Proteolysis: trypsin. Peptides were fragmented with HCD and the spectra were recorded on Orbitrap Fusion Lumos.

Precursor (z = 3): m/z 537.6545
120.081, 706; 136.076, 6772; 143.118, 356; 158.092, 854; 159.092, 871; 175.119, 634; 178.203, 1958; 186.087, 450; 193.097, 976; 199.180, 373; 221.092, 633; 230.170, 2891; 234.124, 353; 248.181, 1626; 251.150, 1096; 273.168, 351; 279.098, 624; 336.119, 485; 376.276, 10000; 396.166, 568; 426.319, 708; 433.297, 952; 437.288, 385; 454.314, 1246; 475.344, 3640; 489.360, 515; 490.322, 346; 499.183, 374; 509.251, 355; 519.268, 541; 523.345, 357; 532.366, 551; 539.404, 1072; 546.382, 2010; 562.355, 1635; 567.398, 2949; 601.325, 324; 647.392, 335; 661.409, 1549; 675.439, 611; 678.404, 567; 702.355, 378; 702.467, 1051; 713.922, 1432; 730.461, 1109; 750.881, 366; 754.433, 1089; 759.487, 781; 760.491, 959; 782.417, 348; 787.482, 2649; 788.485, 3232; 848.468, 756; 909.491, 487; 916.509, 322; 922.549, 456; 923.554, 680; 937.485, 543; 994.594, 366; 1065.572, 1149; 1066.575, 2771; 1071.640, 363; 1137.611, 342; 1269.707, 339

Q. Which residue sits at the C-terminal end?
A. Lysine, written K.

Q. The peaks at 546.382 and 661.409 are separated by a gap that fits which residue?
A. It works out to 115.027, which fits aspartate (D) (residue mass 115.027).

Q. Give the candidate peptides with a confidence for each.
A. RVVVLYGYDAVK[TMT6plex]
Match probability: 99%
Other possibilities: nothing close

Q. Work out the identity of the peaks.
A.
376.28,y1+
136.08,immonium Y
475.34,y2+
567.40,b5+
230.17,whole tag
787.48,b7+
546.38,y3+
661.41,y4+
454.31,b4+
1065.57,b9+
730.46,b6+
539.40,a5+
702.47,a6+
193.10,internal YG-CO
759.49,a7+
426.32,a4+
120.08,b2-NH3++
221.09,internal YG
279.10,internal YD
336.12,internal GYD
437.29,b4-NH3+
499.18,internal YGYD

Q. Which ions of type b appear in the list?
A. b4, b5, b6, b7 and b9.

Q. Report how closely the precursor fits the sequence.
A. The error is +1.4 ppm, given a calculated m/z of 537.6538.

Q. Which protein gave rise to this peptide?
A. Cytochrome P450 2A12 (Cyp2a12, P56593), residues 76 to 87; the same sequence is also encoded elsewhere (other genes: 1).